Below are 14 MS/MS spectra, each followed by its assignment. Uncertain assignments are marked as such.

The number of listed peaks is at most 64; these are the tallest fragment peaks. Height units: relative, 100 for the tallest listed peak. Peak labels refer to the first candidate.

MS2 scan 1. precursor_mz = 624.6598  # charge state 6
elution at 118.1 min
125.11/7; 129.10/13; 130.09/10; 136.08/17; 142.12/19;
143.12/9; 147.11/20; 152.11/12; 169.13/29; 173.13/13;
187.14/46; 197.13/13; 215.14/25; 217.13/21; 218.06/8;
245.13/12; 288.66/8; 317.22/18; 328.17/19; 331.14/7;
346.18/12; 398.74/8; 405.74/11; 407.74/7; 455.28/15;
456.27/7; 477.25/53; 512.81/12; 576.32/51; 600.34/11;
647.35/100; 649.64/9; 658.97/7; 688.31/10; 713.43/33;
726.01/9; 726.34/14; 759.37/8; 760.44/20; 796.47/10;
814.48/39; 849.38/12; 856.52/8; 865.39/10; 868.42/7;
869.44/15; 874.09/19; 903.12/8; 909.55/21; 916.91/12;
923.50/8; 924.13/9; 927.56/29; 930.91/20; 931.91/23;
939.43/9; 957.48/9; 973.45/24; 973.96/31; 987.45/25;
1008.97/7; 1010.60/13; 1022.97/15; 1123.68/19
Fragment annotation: [(147.11, "y1 +K"), (317.22, "y3 +GL"), (477.25, "y4 +C(cam)"), (576.32, "y5 +V"), (288.66, "y5²⁺"), (647.35, "y6 +A"), (760.44, "y7 +L"), (923.50, "y8 +Y"), (931.91, "y16²⁺"), (688.31, "y18³⁺ +SL"), (726.01, "y19³⁺ +L"), (874.09, "y23³⁺"), (215.14, "b2 +LT"), (856.52, "b8"), (927.56, "b9 +A"), (512.81, "b10²⁺ +P"), (1123.68, "b11 +V"), (129.10, "y1-H2O"), (130.09, "y1-NH3"), (197.13, "b2-H2O"), (909.55, "b9-H2O"), (455.28, "b9-H2O²⁺"), (187.14, "a2"), (217.13, "int PF-CO"), (218.06, "int C(cam)G"), (245.13, "int PF"), (328.17, "int PFT-H2O"), (331.14, "int AVC(cam)"), (346.18, "int PFT"), (136.08, "imm. Y"), (726.34, "y19³⁺ M+1")]
Top candidate: LTLTRLASAPVPFTVLSLTGNPC(cam)KEDYLAVC(cam)GLK with a calcium ion in place of two protons (+37.947 Da); the site is not settled (40%)

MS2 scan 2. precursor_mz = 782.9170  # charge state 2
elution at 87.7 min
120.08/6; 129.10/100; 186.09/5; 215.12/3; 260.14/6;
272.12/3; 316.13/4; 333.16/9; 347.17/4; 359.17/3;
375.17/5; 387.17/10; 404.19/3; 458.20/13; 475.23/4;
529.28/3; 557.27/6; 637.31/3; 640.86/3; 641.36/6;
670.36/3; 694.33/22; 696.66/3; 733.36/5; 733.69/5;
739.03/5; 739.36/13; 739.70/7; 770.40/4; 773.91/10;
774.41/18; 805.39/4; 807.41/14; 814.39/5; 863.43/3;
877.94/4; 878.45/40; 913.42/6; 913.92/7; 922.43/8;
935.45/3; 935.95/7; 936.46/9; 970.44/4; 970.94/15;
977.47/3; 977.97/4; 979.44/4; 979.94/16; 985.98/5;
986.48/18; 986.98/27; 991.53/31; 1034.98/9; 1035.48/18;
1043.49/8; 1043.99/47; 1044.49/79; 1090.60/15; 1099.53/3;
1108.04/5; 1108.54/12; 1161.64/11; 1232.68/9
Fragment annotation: [(637.31, "y5"), (694.33, "y6 +G"), (807.41, "y7 +I"), (878.45, "y8 +A"), (991.53, "y9 +L"), (1090.60, "y10 +V"), (1161.64, "y11 +A"), (1232.68, "y12 +A"), (186.09, "b2 +QG"), (333.16, "b3 +F"), (404.19, "b4 +A"), (475.23, "b5 +A"), (129.10, "y1-H2O"), (316.13, "b3-NH3"), (387.17, "b4-NH3"), (458.20, "b5-NH3"), (557.27, "b6-NH3"), (670.36, "b7-NH3"), (773.91, "parent-H2O²⁺"), (774.41, "parent-NH3²⁺"), (347.17, "int GFAA"), (120.08, "imm. F")]
Top candidate: QGFAAVLAIGSSRC(cam)K (99%)
Molecular formula: C67H113N21O20S; Share of listed intensity explained: 46%

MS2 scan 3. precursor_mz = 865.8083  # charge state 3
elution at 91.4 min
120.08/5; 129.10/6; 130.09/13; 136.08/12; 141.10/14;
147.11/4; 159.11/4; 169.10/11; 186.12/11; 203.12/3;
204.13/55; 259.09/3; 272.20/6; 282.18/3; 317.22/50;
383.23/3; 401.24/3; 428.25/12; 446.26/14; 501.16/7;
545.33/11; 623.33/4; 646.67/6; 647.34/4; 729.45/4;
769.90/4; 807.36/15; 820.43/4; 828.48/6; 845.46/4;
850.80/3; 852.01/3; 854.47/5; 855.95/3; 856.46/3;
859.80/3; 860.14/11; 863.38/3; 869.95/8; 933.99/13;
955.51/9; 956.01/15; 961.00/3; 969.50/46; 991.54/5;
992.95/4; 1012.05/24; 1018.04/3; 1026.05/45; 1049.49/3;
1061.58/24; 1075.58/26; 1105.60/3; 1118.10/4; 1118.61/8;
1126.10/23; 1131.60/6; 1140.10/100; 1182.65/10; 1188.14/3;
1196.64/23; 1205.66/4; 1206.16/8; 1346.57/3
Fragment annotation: none
Top candidate: not identified

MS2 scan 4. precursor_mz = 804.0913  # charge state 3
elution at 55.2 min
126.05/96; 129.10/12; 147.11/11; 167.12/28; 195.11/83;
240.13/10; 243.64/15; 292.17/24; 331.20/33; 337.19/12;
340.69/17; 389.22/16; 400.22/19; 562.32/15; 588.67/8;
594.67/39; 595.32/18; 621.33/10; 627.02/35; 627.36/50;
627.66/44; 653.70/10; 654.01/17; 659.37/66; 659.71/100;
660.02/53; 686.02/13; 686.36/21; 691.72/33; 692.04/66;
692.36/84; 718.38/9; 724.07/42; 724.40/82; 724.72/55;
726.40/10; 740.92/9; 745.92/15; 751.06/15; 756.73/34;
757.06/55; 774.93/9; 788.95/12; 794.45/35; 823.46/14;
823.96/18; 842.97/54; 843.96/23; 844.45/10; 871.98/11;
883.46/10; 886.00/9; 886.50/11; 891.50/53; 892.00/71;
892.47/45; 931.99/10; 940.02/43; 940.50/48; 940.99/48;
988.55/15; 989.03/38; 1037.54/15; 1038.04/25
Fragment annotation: [(147.11, "y1 +K"), (331.20, "y3 +PS"), (989.03, "y18²⁺"), (1037.54, "y19²⁺ +P"), (756.73, "y21³⁺ +PP"), (240.13, "b3 +AAP"), (337.19, "b4 +P"), (129.10, "y1-H2O"), (400.22, "y4-H3PO4"), (745.92, "y14-H3PO4²⁺"), (794.45, "y15-H3PO4²⁺"), (842.97, "y16-H3PO4²⁺"), (891.50, "y17-H3PO4²⁺"), (940.02, "y18-H3PO4²⁺"), (988.55, "y19-H3PO4²⁺"), (292.17, "int PPP"), (389.22, "int PPPP"), (621.33, "int PPPLES"), (757.06, "y21³⁺ M+1"), (892.00, "y17-H3PO4²⁺ M+1"), (1038.04, "y19²⁺ M+1")]
Top candidate: AAPPPPPPPPPLESSPRVKS(ph)PSK (75%); AAPPPPPPPPPLESS(ph)PRVKSPSK (5%)
The peaks do not settle the modification site.

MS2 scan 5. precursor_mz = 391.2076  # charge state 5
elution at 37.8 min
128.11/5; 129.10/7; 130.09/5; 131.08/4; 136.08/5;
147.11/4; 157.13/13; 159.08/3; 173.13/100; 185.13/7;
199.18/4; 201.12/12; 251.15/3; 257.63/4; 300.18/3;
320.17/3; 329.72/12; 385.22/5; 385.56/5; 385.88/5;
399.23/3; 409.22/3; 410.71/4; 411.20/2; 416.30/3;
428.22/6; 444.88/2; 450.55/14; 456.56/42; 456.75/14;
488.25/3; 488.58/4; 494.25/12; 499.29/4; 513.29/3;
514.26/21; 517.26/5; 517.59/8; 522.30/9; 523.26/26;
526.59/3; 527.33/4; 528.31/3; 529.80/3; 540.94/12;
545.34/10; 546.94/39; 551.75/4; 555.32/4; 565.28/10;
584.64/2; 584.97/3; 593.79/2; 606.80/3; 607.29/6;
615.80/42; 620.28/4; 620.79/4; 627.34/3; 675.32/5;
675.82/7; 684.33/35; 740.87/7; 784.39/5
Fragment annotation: [(147.11, "y1 +K"), (428.22, "y3 +SH(cam)"), (565.28, "y4 +H"), (615.80, "y10²⁺"), (684.33, "y11²⁺ +H"), (456.56, "y11³⁺"), (740.87, "y12²⁺ +L"), (494.25, "y12³⁺"), (784.39, "y13²⁺ +S"), (523.26, "y13³⁺"), (546.94, "y14³⁺ +A"), (584.64, "y15³⁺ +L"), (201.12, "b2 +SL"), (129.10, "y1-H2O"), (130.09, "y1-NH3"), (606.80, "y10-H2O²⁺"), (607.29, "y10-NH3²⁺"), (675.32, "y11-H2O²⁺"), (173.13, "a2"), (131.08, "int AS-CO"), (157.13, "int LA-CO"), (159.08, "int AS"), (185.13, "int LA"), (251.15, "int LH"), (409.22, "int ASLH"), (136.08, "imm. Y"), (584.97, "y15³⁺ M+1"), (675.82, "y11-H2O²⁺ M+1")]
Top candidate: SLLASLHTSRSAYHSH(cam)K (70%)

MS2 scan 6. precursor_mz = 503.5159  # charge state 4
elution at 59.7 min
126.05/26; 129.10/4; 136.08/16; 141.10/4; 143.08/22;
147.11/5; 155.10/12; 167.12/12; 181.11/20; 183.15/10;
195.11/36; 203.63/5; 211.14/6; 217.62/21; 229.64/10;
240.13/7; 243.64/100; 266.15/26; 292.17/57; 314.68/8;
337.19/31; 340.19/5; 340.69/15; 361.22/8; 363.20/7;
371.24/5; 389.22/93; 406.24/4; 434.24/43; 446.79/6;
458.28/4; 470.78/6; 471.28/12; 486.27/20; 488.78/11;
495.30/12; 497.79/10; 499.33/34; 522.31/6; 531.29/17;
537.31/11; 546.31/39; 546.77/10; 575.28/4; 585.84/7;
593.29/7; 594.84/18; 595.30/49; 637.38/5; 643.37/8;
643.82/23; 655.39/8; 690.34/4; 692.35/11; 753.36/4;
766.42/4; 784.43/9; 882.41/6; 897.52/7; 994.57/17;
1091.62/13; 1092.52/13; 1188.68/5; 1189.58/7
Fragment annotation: [(147.11, "y1 +K"), (499.33, "y4 +PRV"), (167.12, "y4³⁺"), (753.36, "y6 +SS(ph)"), (882.41, "y7 +E"), (595.30, "y10²⁺ +PPL"), (643.82, "y11²⁺ +P"), (692.35, "y12²⁺ +P"), (143.08, "b2 +AA"), (240.13, "b3 +P"), (337.19, "b4 +P"), (434.24, "b5 +P"), (531.29, "b6 +P"), (129.10, "y1-H2O"), (655.39, "y6-H3PO4"), (784.43, "y7-H3PO4"), (897.52, "y8-H3PO4"), (994.57, "y9-H3PO4"), (497.79, "y9-H3PO4²⁺"), (1091.62, "y10-H3PO4"), (546.31, "y10-H3PO4²⁺"), (1188.68, "y11-H3PO4"), (594.84, "y11-H3PO4²⁺"), (643.37, "y12-H3PO4²⁺"), (406.24, "a5"), (266.15, "int APP"), (292.17, "int PPP"), (340.19, "int PLE"), (363.20, "int APPP"), (389.22, "int PPPP"), (486.27, "int PPPPP")]
Top candidate: AAPPPPPPPPPLESS(ph)PRVK (70%); AAPPPPPPPPPLES(ph)SPRVK (25%)
The peaks do not settle the modification site.

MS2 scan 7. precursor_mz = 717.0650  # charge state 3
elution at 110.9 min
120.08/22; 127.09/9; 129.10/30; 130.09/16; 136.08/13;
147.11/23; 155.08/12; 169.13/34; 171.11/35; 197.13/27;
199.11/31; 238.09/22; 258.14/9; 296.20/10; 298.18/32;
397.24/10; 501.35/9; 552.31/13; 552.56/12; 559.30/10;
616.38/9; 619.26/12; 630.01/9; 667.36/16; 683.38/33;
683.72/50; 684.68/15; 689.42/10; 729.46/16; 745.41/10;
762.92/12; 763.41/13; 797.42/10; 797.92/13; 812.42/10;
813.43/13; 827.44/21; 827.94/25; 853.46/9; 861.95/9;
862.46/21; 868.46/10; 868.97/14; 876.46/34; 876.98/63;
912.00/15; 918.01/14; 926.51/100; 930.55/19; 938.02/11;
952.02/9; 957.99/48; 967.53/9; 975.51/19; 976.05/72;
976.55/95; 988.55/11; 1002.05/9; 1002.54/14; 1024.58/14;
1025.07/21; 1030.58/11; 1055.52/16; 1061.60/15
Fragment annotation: [(147.11, "y1 +K"), (930.55, "y7"), (1061.60, "y8 +M"), (827.44, "y13²⁺"), (876.98, "y14²⁺ +V"), (926.51, "y15²⁺ +V"), (976.05, "y16²⁺ +V"), (1024.58, "y17²⁺ +P"), (683.38, "y17³⁺"), (199.11, "b2 +TP"), (298.18, "b3 +V"), (397.24, "b4 +V"), (975.51, "b9"), (938.02, "b16²⁺"), (1002.05, "b17²⁺ +Q"), (129.10, "y1-H2O"), (130.09, "y1-NH3"), (258.14, "y2-NH3"), (868.46, "y14-NH3²⁺"), (918.01, "y15-NH3²⁺"), (967.53, "y16-NH3²⁺"), (171.11, "a2"), (296.20, "int PVV"), (683.72, "y17³⁺ M+1"), (827.94, "y13²⁺ M+1"), (868.97, "y14-NH3²⁺ M+1"), (976.55, "y16²⁺ M+1"), (1002.54, "b17²⁺ M+1"), (1025.07, "y17²⁺ M+1")]
Top candidate: TPVVVENITLMC(cam)LRILQK with a sodium ion in place of a proton (+21.982 Da) (unlocalised) (90%)

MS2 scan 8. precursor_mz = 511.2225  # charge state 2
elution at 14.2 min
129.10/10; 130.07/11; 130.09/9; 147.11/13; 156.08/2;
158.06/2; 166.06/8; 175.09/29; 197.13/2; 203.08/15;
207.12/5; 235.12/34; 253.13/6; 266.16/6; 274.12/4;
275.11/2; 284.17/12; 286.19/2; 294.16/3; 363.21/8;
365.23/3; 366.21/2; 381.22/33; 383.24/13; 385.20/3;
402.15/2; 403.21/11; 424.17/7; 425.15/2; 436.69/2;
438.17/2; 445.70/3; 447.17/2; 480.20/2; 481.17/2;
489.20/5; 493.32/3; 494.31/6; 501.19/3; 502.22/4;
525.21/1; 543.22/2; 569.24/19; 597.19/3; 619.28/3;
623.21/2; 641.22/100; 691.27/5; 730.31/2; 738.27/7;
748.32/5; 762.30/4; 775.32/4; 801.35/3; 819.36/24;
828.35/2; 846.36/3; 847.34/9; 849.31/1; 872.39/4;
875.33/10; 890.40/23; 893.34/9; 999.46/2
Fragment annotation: [(147.11, "y1 +K"), (284.17, "y2 +H"), (381.22, "y3 +P"), (619.28, "y5 +TD(na)"), (748.32, "y6 +E"), (819.36, "y7 +A"), (890.40, "y8 +A"), (445.70, "y8²⁺"), (203.08, "b2 +MA"), (274.12, "b3 +A"), (641.22, "b6 +ETD(na)"), (738.27, "b7 +P"), (875.33, "b8 +H"), (438.17, "b8²⁺"), (129.10, "y1-H2O"), (130.09, "y1-NH3"), (266.16, "y2-H2O"), (363.21, "y3-H2O"), (730.31, "y6-H2O"), (801.35, "y7-H2O"), (872.39, "y8-H2O"), (436.69, "y8-H2O²⁺"), (623.21, "b6-H2O"), (175.09, "a2"), (847.34, "a8"), (502.22, "parent-H2O²⁺"), (207.12, "int PH-CO"), (235.12, "int PH")]
Top candidate: MAAETDPHK plus a sodium ion in place of a proton (+21.982 Da), site not determined (90%)

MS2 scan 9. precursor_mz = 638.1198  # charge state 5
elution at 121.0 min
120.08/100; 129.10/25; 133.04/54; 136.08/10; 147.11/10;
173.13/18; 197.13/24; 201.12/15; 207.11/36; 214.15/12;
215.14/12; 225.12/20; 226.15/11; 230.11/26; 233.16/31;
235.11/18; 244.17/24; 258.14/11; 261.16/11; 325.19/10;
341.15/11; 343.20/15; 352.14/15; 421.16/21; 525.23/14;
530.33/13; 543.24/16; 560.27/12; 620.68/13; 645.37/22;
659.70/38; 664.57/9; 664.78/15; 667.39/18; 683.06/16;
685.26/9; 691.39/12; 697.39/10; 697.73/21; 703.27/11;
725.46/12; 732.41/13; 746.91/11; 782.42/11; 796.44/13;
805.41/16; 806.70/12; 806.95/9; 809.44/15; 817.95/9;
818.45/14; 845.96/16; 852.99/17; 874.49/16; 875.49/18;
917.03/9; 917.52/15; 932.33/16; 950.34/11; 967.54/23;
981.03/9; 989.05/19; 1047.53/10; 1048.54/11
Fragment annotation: none
Top candidate: no confident match

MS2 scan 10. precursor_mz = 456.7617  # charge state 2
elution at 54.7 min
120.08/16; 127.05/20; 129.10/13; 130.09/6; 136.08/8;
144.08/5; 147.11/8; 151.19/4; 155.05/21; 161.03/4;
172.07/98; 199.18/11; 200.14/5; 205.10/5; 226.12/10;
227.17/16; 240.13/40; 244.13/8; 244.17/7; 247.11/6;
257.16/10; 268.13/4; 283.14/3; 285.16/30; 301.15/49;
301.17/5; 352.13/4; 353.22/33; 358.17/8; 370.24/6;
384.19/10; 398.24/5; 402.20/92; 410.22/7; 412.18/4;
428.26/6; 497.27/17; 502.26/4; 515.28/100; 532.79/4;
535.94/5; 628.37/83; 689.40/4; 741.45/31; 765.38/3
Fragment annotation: [(147.11, "y1 +K"), (244.13, "y2 +D(-h2o)"), (301.15, "y3 +G"), (402.20, "y4 +T"), (515.28, "y5 +L"), (628.37, "y6 +L"), (741.45, "y7 +L"), (172.07, "b2 +GN"), (285.16, "b3 +L"), (398.24, "b4 +L"), (129.10, "y1-H2O"), (130.09, "y1-NH3"), (226.12, "y2-H2O"), (283.14, "y3-H2O"), (384.19, "y4-H2O"), (497.27, "y5-H2O"), (155.05, "b2-NH3"), (268.13, "b3-NH3"), (144.08, "a2"), (257.16, "a3"), (370.24, "a4"), (199.18, "int LL-CO"), (227.17, "int LL")]
Top candidate: GNLLLTGD(-h2o)K (90%)
Molecular formula: C40H69N11O13; Share of listed intensity explained: 76%

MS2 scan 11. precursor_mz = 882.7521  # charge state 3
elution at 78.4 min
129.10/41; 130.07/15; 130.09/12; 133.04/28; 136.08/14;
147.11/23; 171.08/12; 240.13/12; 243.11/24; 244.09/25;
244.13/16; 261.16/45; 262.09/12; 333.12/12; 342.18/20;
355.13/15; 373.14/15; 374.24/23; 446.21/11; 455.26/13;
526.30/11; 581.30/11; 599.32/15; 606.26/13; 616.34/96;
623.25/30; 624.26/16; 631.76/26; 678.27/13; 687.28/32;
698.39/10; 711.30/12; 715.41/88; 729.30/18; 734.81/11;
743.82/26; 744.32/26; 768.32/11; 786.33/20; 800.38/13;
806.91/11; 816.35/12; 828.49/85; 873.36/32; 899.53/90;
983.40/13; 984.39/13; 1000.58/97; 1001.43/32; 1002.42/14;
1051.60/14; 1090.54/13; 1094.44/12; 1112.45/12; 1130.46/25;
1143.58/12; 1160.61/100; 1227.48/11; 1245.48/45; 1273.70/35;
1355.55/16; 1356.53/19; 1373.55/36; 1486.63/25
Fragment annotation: none
Top candidate: unknown

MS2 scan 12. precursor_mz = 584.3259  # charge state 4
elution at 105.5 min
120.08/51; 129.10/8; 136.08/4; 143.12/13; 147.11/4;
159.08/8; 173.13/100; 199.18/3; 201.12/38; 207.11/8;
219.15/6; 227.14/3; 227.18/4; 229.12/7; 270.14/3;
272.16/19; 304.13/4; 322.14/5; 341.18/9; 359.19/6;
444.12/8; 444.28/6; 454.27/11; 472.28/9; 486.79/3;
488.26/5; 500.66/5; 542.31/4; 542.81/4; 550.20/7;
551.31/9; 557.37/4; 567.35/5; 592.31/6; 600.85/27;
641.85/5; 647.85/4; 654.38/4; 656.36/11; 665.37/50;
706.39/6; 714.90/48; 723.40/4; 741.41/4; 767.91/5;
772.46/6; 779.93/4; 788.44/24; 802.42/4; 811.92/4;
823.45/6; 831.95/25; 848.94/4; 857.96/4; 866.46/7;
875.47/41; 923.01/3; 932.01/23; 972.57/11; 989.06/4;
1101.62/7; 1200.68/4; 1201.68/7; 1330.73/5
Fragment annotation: [(147.11, "y1 +K"), (488.26, "y3 +H(cam)F"), (772.46, "y5 +KR"), (972.57, "y7 +SI"), (486.79, "y7²⁺"), (1101.62, "y8 +E"), (551.31, "y8²⁺"), (1200.68, "y9 +V"), (600.85, "y9²⁺"), (665.37, "y10²⁺ +E"), (714.90, "y11²⁺ +V"), (788.44, "y12²⁺ +F"), (831.95, "y13²⁺ +S"), (875.47, "y14²⁺ +S"), (932.01, "y15²⁺ +L"), (201.12, "b2 +SL"), (359.19, "b4 +TG"), (472.28, "b5 +L"), (129.10, "y1-H2O"), (542.31, "y8-H2O²⁺"), (656.36, "y10-H2O²⁺"), (706.39, "y11-NH3²⁺"), (779.93, "y12-NH3²⁺"), (823.45, "y13-NH3²⁺"), (866.46, "y14-H2O²⁺"), (923.01, "y15-H2O²⁺"), (341.18, "b4-H2O"), (454.27, "b5-H2O"), (567.35, "b6-H2O"), (654.38, "b7-H2O"), (741.41, "b8-H2O"), (173.13, "a2"), (444.28, "a5"), (159.08, "int TG"), (199.18, "int LL-CO"), (227.18, "int LL"), (229.12, "int VE"), (272.16, "int LTG"), (304.13, "int SSF-H2O"), (322.14, "int SSF"), (120.08, "imm. F"), (542.81, "y8-H2O²⁺ M+1")]
Top candidate: SLTGLLSSFVEVESIKRH(cam)FK (65%); SLTGLLSSFVEVESIK(cam)RHFK (5%)
The peaks do not settle the modification site.

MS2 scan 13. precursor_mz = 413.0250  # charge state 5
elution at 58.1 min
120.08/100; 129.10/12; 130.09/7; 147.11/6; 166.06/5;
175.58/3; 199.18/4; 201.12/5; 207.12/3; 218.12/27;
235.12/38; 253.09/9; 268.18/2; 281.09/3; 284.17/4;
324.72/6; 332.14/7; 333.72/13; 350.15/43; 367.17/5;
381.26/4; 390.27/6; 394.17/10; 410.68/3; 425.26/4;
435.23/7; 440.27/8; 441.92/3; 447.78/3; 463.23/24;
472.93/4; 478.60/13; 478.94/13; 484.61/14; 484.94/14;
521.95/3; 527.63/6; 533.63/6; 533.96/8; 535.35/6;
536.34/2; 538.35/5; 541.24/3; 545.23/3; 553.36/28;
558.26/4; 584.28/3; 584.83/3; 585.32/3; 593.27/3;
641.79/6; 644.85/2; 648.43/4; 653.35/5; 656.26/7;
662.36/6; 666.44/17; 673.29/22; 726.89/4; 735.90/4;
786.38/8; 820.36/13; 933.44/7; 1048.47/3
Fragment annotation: [(147.11, "y1 +K"), (284.17, "y2 +H"), (440.27, "y3 +R"), (553.36, "y4 +I"), (666.44, "y5 +L"), (333.72, "y5²⁺"), (390.27, "y6²⁺ +L"), (447.78, "y7²⁺ +D"), (441.92, "y11³⁺"), (484.61, "y12³⁺ +Q"), (533.63, "y13³⁺ +F"), (235.12, "b2 +PH"), (350.15, "b3 +D"), (175.58, "b3²⁺"), (463.23, "b4 +I"), (584.28, "b10²⁺"), (641.79, "b11²⁺ +D"), (129.10, "y1-H2O"), (130.09, "y1-NH3"), (535.35, "y4-H2O"), (332.14, "b3-H2O"), (207.12, "a2"), (435.23, "a4"), (253.09, "int HD"), (120.08, "imm. F"), (484.94, "y12³⁺ M+1"), (533.96, "y13³⁺ M+1")]
Top candidate: PHDIFQRTGDDLLIRHK (90%)
Molecular formula: C91H145N29O26; Share of listed intensity explained: 63%

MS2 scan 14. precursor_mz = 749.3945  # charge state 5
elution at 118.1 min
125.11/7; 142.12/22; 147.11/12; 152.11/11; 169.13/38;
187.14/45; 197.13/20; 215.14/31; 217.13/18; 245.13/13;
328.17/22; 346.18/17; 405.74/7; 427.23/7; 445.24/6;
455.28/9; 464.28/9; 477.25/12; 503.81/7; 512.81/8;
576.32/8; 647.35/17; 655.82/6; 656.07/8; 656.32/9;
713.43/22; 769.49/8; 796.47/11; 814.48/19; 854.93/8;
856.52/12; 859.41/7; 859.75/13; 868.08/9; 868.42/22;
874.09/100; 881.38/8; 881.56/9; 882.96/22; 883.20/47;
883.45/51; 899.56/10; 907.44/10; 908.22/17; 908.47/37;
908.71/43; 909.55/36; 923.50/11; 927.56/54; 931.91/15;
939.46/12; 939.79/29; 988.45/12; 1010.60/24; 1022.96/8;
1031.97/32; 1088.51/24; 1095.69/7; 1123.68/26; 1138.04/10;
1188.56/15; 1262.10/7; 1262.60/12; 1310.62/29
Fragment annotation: [(147.11, "y1 +K"), (477.25, "y4 +C(cam)GL"), (576.32, "y5 +V"), (647.35, "y6 +A"), (923.50, "y8 +YL"), (881.38, "y15²⁺"), (931.91, "y16²⁺ +T"), (988.45, "y17²⁺ +L"), (1031.97, "y18²⁺ +S"), (1088.51, "y19²⁺ +L"), (1138.04, "y20²⁺ +V"), (1188.56, "y21²⁺ +T"), (1262.10, "y22²⁺ +F"), (1310.62, "y23²⁺ +P"), (874.09, "y23³⁺"), (939.46, "y25³⁺ +PV"), (215.14, "b2 +LT"), (769.49, "b7"), (856.52, "b8 +S"), (927.56, "b9 +A"), (464.28, "b9²⁺"), (512.81, "b10²⁺ +P"), (1123.68, "b11 +V"), (1022.96, "y18-H2O²⁺"), (197.13, "b2-H2O"), (909.55, "b9-H2O"), (455.28, "b9-H2O²⁺"), (503.81, "b10-H2O²⁺"), (187.14, "a2"), (899.56, "a9"), (1095.69, "a11"), (217.13, "int PF-CO"), (245.13, "int PF"), (328.17, "int PFT-H2O"), (346.18, "int PFT"), (445.24, "int VPFT"), (939.79, "y25³⁺ M+1"), (1262.60, "y22²⁺ M+1")]
Top candidate: LTLTRLASAPVPFTVLSLTGNPC(cam)KEDYLAVC(cam)GLK with a potassium ion in place of a proton (+37.956 Da); the site is not settled (90%)

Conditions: The proteins underwent trypsin digestion. Mass spectrometer Orbitrap Exploris 480, fragmentation HCD.